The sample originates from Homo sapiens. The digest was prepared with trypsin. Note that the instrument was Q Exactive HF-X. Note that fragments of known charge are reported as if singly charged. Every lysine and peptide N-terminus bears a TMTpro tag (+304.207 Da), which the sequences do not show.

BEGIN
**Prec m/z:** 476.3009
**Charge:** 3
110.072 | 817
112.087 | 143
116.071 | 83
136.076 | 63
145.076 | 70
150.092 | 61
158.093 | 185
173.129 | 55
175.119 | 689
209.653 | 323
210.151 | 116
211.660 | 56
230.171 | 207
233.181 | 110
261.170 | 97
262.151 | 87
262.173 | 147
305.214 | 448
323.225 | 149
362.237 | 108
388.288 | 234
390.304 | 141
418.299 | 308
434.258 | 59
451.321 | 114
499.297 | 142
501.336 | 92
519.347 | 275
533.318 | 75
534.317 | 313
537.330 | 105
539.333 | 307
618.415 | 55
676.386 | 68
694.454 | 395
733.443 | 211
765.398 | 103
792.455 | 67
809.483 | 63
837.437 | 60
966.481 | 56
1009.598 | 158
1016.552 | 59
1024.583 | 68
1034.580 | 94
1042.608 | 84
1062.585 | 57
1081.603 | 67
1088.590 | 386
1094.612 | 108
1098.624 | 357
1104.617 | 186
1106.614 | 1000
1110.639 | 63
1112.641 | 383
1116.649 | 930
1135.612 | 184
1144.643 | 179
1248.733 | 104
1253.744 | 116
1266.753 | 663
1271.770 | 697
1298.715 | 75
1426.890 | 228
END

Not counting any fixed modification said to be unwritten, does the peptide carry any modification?
Modifications to report: none.

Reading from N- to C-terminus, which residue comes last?
Arginine (R)

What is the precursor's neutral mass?
The expression (m/z − 1.00728) × 3 evaluates to 1425.881 Da.

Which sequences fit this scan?
LTVDKSR, confident

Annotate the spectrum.
- imm R-NH3, 112.087
- y1-NH3+, 158.093
- y1+, 175.119
- y2+, 262.151
- whole tag, 305.214
- a1+, 390.304
- b1+, 418.299
- b2-H2O+, 501.336
- b2+, 519.347
- b3+, 618.415
- y3+, 694.454
- b4+, 733.443
- y4-NH3+, 792.455
- y4+, 809.483
- y6+, 1009.598
- prec+, 1426.890

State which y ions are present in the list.
y1, y2, y3, y4 and y6.